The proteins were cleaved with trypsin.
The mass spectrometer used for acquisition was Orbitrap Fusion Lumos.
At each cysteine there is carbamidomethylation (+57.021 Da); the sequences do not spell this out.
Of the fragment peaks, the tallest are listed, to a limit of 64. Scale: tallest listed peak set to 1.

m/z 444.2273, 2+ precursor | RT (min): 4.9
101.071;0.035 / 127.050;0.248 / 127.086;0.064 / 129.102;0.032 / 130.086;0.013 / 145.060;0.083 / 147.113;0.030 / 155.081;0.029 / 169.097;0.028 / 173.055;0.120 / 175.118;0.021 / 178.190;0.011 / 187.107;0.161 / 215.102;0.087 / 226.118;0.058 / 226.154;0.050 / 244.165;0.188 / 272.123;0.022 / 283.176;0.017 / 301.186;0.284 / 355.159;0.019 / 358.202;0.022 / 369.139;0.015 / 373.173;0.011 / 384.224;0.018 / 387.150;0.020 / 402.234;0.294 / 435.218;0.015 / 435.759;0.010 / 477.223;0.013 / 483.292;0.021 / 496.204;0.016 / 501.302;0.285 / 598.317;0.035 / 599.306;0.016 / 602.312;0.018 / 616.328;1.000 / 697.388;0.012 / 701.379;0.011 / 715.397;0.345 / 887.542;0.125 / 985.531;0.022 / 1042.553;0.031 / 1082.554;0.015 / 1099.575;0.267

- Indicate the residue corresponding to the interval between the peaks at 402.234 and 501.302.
  Observed difference: 99.068. Matching residue: valine (V). Residue mass: 99.068.

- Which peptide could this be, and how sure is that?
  {"GDVDVTGPK": "confident"}

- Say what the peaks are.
  127.086 (int(GP-CO)), 129.102 (y1-H2O), 130.086 (y1-NH3), 145.060 (a2), 147.113 (y1), 155.081 (int(GP)), 173.055 (b2), 187.107 (int(DV-CO)), 215.102 (int(DV)), 226.154 (y2-H2O), 244.165 (y2), 272.123 (b3), 283.176 (y3-H2O), 301.186 (y3), 358.202 (y7++), 369.139 (b4-H2O), 373.173 (int(DVTG)), 384.224 (y4-H2O), 387.150 (b4), 402.234 (y4), 435.218 (precursor-H2O++), 483.292 (y5-H2O), 501.302 (y5), 598.317 (y6-H2O), 599.306 (y6-NH3), 616.328 (y6), 697.388 (y7-H2O), 715.397 (y7)

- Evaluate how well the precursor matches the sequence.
  Calculated m/z: 444.2271; error: +0.5 ppm.

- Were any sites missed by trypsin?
  Count: 0.